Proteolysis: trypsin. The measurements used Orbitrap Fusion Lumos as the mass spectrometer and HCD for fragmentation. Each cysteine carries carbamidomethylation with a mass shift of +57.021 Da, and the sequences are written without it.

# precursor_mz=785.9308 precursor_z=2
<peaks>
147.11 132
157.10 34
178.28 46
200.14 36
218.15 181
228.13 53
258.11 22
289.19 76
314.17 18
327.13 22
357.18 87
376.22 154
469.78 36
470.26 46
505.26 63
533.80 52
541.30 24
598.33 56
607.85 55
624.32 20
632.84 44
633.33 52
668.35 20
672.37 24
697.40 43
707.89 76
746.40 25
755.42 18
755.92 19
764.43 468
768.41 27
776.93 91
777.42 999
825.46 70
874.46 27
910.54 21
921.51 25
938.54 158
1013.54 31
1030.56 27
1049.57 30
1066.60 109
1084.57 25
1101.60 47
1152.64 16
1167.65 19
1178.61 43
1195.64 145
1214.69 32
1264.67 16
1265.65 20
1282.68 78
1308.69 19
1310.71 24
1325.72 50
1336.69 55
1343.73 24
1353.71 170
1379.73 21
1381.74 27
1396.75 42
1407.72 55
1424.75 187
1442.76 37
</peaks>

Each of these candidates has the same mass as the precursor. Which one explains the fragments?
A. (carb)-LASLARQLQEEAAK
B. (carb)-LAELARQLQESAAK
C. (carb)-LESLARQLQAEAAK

B ((carb)-LAELARQLQESAAK). The matched b and y ions number 11 for A, 31 for B and 8 for C.

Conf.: 85%
Fragment assignments: 147.11 y1, 218.15 y2, 289.19 y3, 376.22 y4, 505.26 y5, 633.33 y6, 746.40 y7, 874.46 y8, 1030.56 y9, 1101.60 y10, 1214.69 y11, 607.85 y11++, 1343.73 y12, 672.37 y12++, 707.89 y13++, 157.10 b1, 228.13 b2, 357.18 b3, 470.26 b4, 541.30 b5, 697.40 b6, 825.46 b7, 938.54 b8, 469.78 b8++, 1066.60 b9, 533.80 b9++, 1195.64 b10, 598.33 b10++, 1282.68 b11, 1353.71 b12, 1424.75 b13, 1013.54 y9-NH3, 1084.57 y10-NH3, 1325.72 y12-H2O, 1396.75 y13-H2O, 921.51 b8-NH3, 1049.57 b9-NH3, 1178.61 b10-NH3, 1264.67 b11-H2O, 1265.65 b11-NH3, 632.84 b11-H2O++, 1336.69 b12-NH3, 668.35 b12-H2O++, 1407.72 b13-NH3, 200.14 a2, 1167.65 a10, 776.93 parent-H2O++, 777.42 parent-NH3++, 258.11 internal-QE, 314.17 internal-AEL